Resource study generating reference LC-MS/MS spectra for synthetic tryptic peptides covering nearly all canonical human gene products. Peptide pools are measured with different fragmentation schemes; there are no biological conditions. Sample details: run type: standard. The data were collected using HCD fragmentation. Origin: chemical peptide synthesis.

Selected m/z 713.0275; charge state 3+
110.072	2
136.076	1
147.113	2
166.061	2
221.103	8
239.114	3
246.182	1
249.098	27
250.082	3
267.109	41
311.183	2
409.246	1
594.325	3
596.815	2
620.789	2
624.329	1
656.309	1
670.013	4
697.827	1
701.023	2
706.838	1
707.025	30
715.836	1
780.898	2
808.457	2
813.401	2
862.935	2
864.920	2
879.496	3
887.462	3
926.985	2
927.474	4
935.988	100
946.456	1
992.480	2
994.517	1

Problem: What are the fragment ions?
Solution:
147.113,y1
246.182,y2
409.246,y3
594.325,y5
808.457,y7
879.496,y8
994.517,y9
596.815,y11^2+
780.898,y15^2+
887.462,y17^2+
935.988,y18^2+
624.329,y18^3+
670.013,y19^3+
267.109,b2
715.836,b14^2+
864.920,b17^2+
946.456,b18^2+
926.985,y18-18^2+
927.474,y18-17^2+
249.098,b2-18
620.789,b12-18^2+
656.309,b13-18^2+
706.838,b14-18^2+
239.114,a2
707.025,p-18^3+
311.183,internal PGR
110.072,H immonium
136.076,Y immonium

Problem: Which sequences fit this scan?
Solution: EHPGRPPSSPTDATIGQYVK
Probability correct: 0.99